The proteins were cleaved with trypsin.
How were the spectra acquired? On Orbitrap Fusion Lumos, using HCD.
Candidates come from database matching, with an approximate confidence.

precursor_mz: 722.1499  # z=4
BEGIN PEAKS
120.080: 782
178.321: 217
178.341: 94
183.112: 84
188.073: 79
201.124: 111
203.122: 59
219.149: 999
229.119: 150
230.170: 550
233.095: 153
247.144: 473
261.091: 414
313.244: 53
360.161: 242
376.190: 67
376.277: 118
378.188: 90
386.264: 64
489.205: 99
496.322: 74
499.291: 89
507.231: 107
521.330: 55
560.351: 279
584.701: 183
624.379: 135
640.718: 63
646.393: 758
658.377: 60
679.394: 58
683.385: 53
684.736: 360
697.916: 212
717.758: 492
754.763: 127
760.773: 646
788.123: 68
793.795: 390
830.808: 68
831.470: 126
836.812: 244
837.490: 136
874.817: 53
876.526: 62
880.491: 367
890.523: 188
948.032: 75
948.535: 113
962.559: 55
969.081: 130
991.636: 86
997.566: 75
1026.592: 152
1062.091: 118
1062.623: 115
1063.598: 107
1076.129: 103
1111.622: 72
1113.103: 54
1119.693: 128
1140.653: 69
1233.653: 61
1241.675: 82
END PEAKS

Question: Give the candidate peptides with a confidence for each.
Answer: FVMEVEVDGQK[+229.1629]FQGAGSNK[+229.1629]K[+229.1629] 99%

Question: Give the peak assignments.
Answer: 120.080 = immonium F, 201.124 = internal EV-CO, 219.149 = a2, 229.119 = internal EV, 230.170 = tag ion, 233.095 = internal ME-CO, 247.144 = b2, 261.091 = internal ME, 360.161 = internal VME, 376.277 = y1, 378.188 = b3, 489.205 = internal MEVE, 496.322 = y5^2+, 507.231 = b4, 560.351 = y7^2+, 584.701 = y10^3+, 624.379 = y8^2+, 646.393 = y12^3+, 658.377 = internal DGQK[+229.1629], 684.736 = y13^3+, 697.916 = y9^2+, 717.758 = y14^3+, 760.773 = y15^3+, 793.795 = y16^3+, 836.812 = y17^3+, 880.491 = y18^3+, 969.081 = y12^2+, 991.636 = y5, 1026.592 = y13^2+, 1076.129 = y14^2+, 1119.693 = y7, 1140.653 = y15^2+

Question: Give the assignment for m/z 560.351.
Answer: The ion at m/z 560.351 is y7^2+, corresponding to the last 7 residues (GAGSNKK), charge 2+.

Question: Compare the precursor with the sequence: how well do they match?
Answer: Theoretical m/z = 722.1504, thus error = -0.7 ppm.

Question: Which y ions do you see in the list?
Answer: y1, y5, y7, y8, y9, y10, y12, y13, y14, y15, y16, y17 and y18.

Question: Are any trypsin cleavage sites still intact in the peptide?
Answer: Yes; the enzyme missed 2, after K11 and K19.